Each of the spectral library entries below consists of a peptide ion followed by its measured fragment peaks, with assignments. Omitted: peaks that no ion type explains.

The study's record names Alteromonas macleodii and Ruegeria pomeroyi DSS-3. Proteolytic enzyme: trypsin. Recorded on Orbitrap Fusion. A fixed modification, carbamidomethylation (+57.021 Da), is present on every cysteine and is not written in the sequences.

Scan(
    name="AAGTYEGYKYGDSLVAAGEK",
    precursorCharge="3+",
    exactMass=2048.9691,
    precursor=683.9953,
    peaks={475.251: (9999, "y5"), 1109.545: (8971, "y11"), 946.483: (7842, "y10"), 574.319: (6381, "y6"), 404.214: (6268, "y4"), 333.176: (5900, "y3"), 954.455: (4271, "y18^2+"), 875.922: (3950, "y16^2+ M+1"), 200.103: (3416, "b3"), 774.436: (3219, "y8"), 729.366: (3079, "y14^2+"), 875.419: (2948, "y16^2+"), 350.134: (2840, "internal YEG"), 793.889: (2764, "y15^2+"), 301.151: (2720, "b4"), 1237.643: (2400, "y12"), 619.327: (2370, "y12^2+"), 283.140: (2316, "b4-18"), 784.882: (2093, "y15-18^2+"), 945.442: (1776, "y18-18^2+"), 687.397: (1668, "y7")}
)
Reliability: near certain

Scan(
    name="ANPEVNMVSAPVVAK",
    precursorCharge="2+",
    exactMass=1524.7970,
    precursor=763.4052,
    peaks={227.102: (9999, "internal PE"), 513.339: (5883, "y5"), 1015.559: (5502, "y10"), 671.410: (5312, "y7"), 326.171: (4443, "internal PEV"), 770.476: (4404, "y8"), 199.107: (3608, "internal PE-28"), 1114.628: (3205, "y11"), 901.516: (2350, "y9"), 440.214: (2153, "internal NPEV"), 670.865: (2109, "y13^2+"), 186.087: (2088, "b2"), 218.150: (2086, "y2"), 317.218: (1996, "y3"), 584.376: (1780, "y6"), 395.153: (1629, "b4-17"), 412.180: (1461, "b4"), 571.254: (1389, "internal PEVNM"), 296.196: (1291, "internal PVV"), 345.159: (1271, "internal VNM"), 367.233: (1046, "internal APVV"), 197.128: (1022, "internal PV"), 1340.724: (908, "y13"), 169.061: (821, "b2-17"), 1243.672: (774, "y12"), 246.090: (696, "internal NM"), 494.224: (683, "b5-17"), 169.133: (654, "internal PV-28"), 670.323: (633, "internal PEVNMV"), 355.197: (610, "internal VSAP"), 662.355: (600, "y13-17^2+"), 511.251: (570, "b5"), 212.103: (533, "internal NP"), 214.118: (525, "internal VN"), 608.267: (519, "b6-17"), 341.145: (495, "internal NPE"), 283.140: (492, "b3"), 266.113: (471, "b3-17"), 739.309: (413, "b7-17"), 998.534: (398, "y10-17"), 384.188: (352, "a4"), 625.295: (322, "b6"), 268.165: (322, "internal APV"), 661.860: (308, "y13-18^2+"), 200.139: (304, "y2-18")}
)
Reliability: near certain

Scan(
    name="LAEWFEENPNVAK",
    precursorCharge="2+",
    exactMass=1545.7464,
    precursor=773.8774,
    peaks={185.128: (9999, "b2"), 528.313: (9008, "y5"), 1047.509: (8588, "y9"), 314.171: (6904, "b3"), 900.443: (6865, "y8"), 159.091: (6103, "Imm-W"), 157.133: (5995, "a2"), 212.103: (3759, "internal NP"), 771.396: (3723, "y7"), 1233.592: (3701, "y10"), 218.150: (3056, "y2"), 642.358: (3003, "y6"), 311.171: (2396, "internal PNV"), 288.135: (2125, "internal EW-28"), 316.129: (2066, "internal EW"), 298.116: (1940, "internal EW-18"), 201.086: (1925, "internal AE"), 277.118: (1495, "internal FE"), 317.217: (1473, "y3"), 306.159: (1394, "internal WF-28"), 201.123: (1302, "y2-17"), 387.168: (1294, "internal AEW"), 425.211: (1269, "internal NPNV"), 882.434: (1218, "y8-18"), 382.208: (1115, "internal PNVA"), 500.245: (1066, "b4"), 286.176: (899, "a3"), 511.286: (887, "y5-17"), 753.388: (881, "y7-18"), 334.153: (853, "internal WF"), 472.255: (806, "a4")}
)
Reliability: near certain

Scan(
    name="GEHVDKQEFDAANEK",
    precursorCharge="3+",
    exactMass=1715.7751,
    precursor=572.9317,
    peaks={324.130: (9999, "b3"), 647.298: (6493, "y6"), 532.272: (6318, "y5"), 794.368: (6254, "b7"), 306.118: (4611, "b3-18"), 461.235: (3957, "y4"), 258.144: (3693, "y2-18"), 538.225: (3691, "b5"), 923.407: (3564, "b8"), 511.243: (3410, "y13^3+ M+1"), 390.197: (3322, "y3"), 510.911: (3161, "y13^3+"), 159.076: (3061, "a2"), 187.071: (2944, "b2"), 209.139: (2925, "internal HV-28"), 423.198: (2881, "b4"), 237.134: (2629, "internal HV"), 373.171: (2629, "y3-17"), 276.155: (1981, "y2"), 462.212: (1955, "b8^2+"), 352.160: (1806, "internal HVD"), 388.688: (1666, "b7-18^2+"), 666.325: (1653, "b6"), 244.128: (1490, "internal DK"), 186.088: (1445, "internal AN"), 258.110: (1420, "internal QE"), 590.292: (1383, "y10^2+"), 397.690: (1373, "b7^2+"), 777.351: (1310, "b7-17"), 395.201: (1280, "a4"), 263.103: (1174, "internal FD"), 244.092: (1160, "internal NE"), 905.396: (1144, "b8-18"), 697.329: (1084, "y12^2+"), 1051.464: (1082, "y9"), 535.750: (1027, "b9^2+")}
)
Reliability: near certain

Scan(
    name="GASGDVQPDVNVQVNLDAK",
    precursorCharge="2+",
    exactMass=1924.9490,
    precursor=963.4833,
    peaks={1311.687: (9999, "y12"), 260.087: (2531, "internal SGD"), 487.214: (2420, "b6"), 370.135: (2302, "b5-18"), 388.146: (1758, "b5"), 560.305: (1725, "y5"), 787.433: (1600, "y7"), 469.204: (1544, "b6-18"), 1000.542: (1533, "y9"), 1422.727: (1484, "y13-17"), 659.372: (1406, "y6"), 228.134: (1241, "internal VQ"), 615.273: (1208, "b7"), 218.149: (1200, "y2"), 525.267: (957, "internal PDVNV"), 459.220: (951, "a6"), 653.322: (893, "internal PDVNVQ"), 886.501: (859, "y8"), 333.176: (843, "y3"), 1294.648: (826, "y12-17"), 187.108: (810, "internal DV-28"), 426.196: (757, "internal PDVN"), 711.376: (731, "y13-18^2+"), 215.102: (681, "internal DV"), 1421.731: (679, "y13-18"), 1099.603: (674, "y10"), 597.263: (649, "b7-18"), 1214.637: (622, "y11"), 446.261: (613, "y4"), 342.178: (605, "internal NVQ"), 216.098: (601, "b3"), 213.087: (599, "internal PD"), 359.156: (554, "internal SGDV"), 1439.761: (544, "y13"), 255.108: (535, "b4-18"), 331.124: (528, "internal ASGD"), 770.404: (508, "y7-17"), 343.162: (503, "internal DVQ"), 312.155: (498, "internal PDV"), 598.252: (437, "b7-17"), 272.124: (408, "internal GDV")}
)
Reliability: near certain